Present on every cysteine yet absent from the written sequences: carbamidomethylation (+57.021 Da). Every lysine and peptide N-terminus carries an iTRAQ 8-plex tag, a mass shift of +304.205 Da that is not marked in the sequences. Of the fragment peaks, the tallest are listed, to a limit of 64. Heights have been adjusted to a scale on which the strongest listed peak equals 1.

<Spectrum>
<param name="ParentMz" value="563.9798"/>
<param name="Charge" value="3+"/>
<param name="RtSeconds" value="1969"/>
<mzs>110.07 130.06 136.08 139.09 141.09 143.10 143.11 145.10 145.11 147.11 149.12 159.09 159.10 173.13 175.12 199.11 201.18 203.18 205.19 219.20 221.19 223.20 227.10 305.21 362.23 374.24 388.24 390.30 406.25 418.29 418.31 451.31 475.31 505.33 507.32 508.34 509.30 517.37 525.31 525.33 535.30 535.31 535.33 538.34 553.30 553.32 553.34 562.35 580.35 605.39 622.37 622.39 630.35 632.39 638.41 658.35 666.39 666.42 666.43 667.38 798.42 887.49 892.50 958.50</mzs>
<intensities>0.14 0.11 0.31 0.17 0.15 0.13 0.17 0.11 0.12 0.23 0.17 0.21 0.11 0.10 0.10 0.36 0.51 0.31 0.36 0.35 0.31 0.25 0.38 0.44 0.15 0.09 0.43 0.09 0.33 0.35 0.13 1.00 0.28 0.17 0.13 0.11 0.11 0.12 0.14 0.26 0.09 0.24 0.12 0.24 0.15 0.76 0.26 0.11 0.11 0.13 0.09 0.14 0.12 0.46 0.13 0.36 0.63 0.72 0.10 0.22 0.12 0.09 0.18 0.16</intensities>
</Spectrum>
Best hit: TFLPEMSEK, 0.99
Modified residues: only the fixed ones; Cleavages seen: 6 of 8; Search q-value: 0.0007; Organism: Felis catus; Neutral mass: 1688.918 Da; Stretches of unproven order: L3-E5
Ion assignments:
451.31,y1
553.32,b2
406.25,b1
525.33,a2
535.31,b2-18
667.38,y3
892.50,b5
638.41,a3
798.42,y4
580.35,y2

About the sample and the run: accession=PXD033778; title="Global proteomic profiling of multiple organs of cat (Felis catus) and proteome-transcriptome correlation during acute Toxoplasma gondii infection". Species of origin: Felis catus. The sample: time: 7 days post-infection. Digest: trypsin. Instrument = TripleTOF 5600.